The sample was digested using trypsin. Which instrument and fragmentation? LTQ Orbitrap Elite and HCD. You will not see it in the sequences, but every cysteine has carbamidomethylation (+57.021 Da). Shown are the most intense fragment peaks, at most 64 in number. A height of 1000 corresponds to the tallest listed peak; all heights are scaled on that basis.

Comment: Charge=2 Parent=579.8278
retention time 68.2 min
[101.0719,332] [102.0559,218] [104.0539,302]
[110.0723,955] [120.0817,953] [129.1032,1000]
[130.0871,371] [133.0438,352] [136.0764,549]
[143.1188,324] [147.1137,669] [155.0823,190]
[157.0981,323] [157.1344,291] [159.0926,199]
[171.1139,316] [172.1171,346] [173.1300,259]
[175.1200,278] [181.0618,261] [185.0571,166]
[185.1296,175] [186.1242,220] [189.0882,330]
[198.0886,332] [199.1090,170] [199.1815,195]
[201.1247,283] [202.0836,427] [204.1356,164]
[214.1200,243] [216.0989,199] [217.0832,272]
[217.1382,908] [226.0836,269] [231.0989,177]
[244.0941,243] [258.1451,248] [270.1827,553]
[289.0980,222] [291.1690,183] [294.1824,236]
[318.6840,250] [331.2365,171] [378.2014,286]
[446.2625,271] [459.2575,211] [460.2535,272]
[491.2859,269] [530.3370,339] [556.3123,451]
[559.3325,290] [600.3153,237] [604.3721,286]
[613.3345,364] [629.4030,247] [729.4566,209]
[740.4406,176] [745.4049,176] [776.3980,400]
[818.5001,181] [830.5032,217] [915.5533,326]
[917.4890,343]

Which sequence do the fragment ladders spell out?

In neutral form, the 2+ precursor at m/z 579.8278 has a mass of 1157.641 Da.

y series, C-terminal residue first, counted from water plus a proton (19.018):
y1 147.1137: +128.0959 = K
y2 204.1356: +57.0219 = G
y3 291.1690: +87.0334 = S
y4 378.2014: +87.0324 = S
y5 491.2859: +113.0845 = L/I
y6 604.3721: +113.0862 = L/I
y8 818.5001: +214.1280 = a gap that could be L/I + T
y9 915.5533: +97.0532 = P
The last y ion falls 243.10 short of MH+, which corresponds to a gap that could be D + Q, or E + N, or G + W

Combined: <gap 243.10>P<gap 214.1280>LLSSGK. These steps give only the mass of each gap. I and L are not distinguished.

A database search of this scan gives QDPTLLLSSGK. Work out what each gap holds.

- QD: calculated 243.086, observed 243.10
- TL: calculated 214.132, observed 214.1280
Calculated mass 1157.629 Da; observed 1157.641 Da.

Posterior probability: 0.98
Identified fragments:
y1-H2O 129.1032
y1 147.1137
y1-NH3 130.0871
a1 101.0719
y9 915.5533
y4 378.2014
y6 604.3721
b2-H2O 226.0836
y5 491.2859
b2 244.0941
y2-H2O 186.1242
a2 216.0989
y3 291.1690
y8 818.5001
y2 204.1356